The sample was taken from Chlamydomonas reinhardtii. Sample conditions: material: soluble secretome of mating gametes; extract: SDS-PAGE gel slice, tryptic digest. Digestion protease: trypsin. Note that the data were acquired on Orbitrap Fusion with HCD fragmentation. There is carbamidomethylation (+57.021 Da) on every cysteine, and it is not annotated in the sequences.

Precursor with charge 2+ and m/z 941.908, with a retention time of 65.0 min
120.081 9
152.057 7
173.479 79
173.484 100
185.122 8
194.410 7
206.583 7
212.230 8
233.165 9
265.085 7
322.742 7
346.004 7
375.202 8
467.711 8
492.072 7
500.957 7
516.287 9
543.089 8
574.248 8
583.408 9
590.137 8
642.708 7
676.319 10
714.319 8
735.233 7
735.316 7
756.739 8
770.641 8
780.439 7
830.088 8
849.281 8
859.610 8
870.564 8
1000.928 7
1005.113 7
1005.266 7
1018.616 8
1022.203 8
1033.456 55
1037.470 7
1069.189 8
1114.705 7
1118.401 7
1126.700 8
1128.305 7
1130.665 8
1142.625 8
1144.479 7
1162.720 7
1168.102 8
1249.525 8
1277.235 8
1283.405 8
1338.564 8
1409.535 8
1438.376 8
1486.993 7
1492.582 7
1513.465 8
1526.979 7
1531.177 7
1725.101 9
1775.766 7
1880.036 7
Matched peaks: 516.287 y5; 676.319 y6 +C; 1033.456 y9 +PEM; 1249.525 y11 +SE; 375.202 b3 +IFN; 1144.479 y10-18; 233.165 a2; 120.081 imm(F)
Call: IFNSDGSEPEMCGNGIR (confidence 0.90)
Mods: only the fixed ones | Formula: C76H119N23O29S2 | Intensity explained: 16% | Backbone bonds with an ion: 5 of 16 | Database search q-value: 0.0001 | Organism: Chlamydomonas reinhardtii | Neutral mass: 1881.801 Da | Order not shown by the fragments: I1-N3, S4-G6, S7-E8, P9-M11, G13-R17